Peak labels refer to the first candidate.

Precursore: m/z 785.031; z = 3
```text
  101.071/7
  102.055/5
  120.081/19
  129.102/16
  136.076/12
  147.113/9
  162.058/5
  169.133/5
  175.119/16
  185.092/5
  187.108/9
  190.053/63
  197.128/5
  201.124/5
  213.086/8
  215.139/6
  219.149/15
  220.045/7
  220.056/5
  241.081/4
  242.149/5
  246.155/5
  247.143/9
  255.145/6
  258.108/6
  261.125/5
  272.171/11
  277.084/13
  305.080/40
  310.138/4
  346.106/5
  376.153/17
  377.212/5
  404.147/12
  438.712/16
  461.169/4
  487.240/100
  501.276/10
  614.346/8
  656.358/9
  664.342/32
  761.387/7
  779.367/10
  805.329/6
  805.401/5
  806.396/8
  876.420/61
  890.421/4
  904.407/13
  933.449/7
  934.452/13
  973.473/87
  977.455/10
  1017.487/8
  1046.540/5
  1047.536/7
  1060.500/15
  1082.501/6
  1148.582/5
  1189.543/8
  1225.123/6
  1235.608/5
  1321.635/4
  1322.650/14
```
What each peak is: y9²⁺ at 487.240, y9 at 973.473, b1 at 190.053, y8 at 876.420, b2 at 305.080, y6 at 664.342, a3 at 376.153, y8²⁺ at 438.712, y1 at 175.119, y10 at 1060.500, a2 at 277.084, b8 at 904.407, b3 at 404.147, Y immonium at 136.076, y2 at 272.171, y5 at 501.276, y7 at 779.367, b9 at 1017.487, y11 at 1189.543, internal-PD at 213.086, y2-NH3 at 255.145, E immonium at 102.055, a1 at 162.058, internal-LM(+15.99) at 261.125, internal-SP at 185.092, internal-PPD at 310.138, b2-CH4SO at 241.081, b4 at 461.169
Shortlist:
1. (+42.01)-M(+15.99)DVGSKEVLM(+15.99)ESPPDYSAAPR (0.99)
Monoisotopic mass: 2352.0614 Da
Bonds covered: 15 of 20
Protein match: Surfactant protein C (SFTPC, P11686)
Measured neutral mass: 2352.071 Da

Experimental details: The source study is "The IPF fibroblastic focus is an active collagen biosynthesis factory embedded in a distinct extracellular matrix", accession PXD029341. Species sampled: Homo sapiens. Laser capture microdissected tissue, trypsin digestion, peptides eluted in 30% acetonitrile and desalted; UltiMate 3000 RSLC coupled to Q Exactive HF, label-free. Sample conditions: material: lung tissue, laser capture microdissected; clinical group: non-fibrotic control. The digest was prepared with trypsin. MS2 spectra: HCD, acquired on Q Exactive HF.